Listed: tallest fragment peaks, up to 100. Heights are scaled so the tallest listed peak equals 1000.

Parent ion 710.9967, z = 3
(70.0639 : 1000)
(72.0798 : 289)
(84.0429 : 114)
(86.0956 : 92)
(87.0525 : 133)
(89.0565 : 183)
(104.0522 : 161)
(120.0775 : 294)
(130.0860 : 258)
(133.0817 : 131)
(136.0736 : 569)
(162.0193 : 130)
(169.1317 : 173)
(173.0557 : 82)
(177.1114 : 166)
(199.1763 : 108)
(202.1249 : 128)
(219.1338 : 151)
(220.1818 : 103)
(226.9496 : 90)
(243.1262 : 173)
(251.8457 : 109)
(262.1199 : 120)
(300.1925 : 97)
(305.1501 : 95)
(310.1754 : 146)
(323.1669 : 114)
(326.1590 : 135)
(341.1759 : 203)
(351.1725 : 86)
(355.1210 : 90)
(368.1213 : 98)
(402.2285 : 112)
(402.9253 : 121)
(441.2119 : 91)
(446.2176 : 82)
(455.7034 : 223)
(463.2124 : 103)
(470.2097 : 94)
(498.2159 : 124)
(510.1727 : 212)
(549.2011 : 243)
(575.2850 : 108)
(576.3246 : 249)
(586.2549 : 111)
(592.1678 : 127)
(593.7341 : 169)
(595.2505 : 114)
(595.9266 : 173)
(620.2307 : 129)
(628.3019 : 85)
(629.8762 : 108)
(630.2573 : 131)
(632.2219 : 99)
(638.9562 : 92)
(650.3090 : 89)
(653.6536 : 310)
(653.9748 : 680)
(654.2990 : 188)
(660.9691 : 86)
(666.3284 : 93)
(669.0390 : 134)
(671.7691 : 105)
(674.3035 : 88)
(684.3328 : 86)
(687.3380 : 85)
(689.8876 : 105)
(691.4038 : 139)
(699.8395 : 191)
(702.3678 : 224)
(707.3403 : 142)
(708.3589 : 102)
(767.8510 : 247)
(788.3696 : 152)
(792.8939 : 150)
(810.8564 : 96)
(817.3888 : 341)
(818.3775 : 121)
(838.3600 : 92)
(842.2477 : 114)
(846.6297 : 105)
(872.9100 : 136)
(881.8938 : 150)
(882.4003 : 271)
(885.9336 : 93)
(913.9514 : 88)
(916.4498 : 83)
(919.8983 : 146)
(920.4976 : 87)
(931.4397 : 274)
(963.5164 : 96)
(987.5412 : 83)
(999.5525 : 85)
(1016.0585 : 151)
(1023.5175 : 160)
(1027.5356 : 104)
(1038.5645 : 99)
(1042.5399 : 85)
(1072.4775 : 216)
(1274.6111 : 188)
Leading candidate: N[+0.9840]GPVEVDFTVYEDFAHYK
Certainty: 0.70
Other candidates: something else (prob. 0.30)
Observed mass: 2129.968 Da
Explained peaks:
70.0639	immonium P
72.0798	immonium V
130.0860	y(1)-17
136.0736	immonium Y
173.0557	b(2)
310.1754	y(2)
351.1725	b(4)-18
498.2159	b(5)
687.3380	internal-PVEVDF
767.8510	y(12)^2
817.3888	y(13)^2
872.9100	y(14)-18^2
881.8938	y(14)^2
882.4003	y(14)^2 13C
931.4397	y(15)^2
1072.4775	y(8)

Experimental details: Species of origin: Morus alba. Recorded for this sample: material: suspension culture cells; extract: total protein, phenol extraction, tryptic digest; time: 72 h. The proteins had been digested by trypsin. Spectra from 6550 iFunnel Q-TOF LC/MS, fragmentation method CID.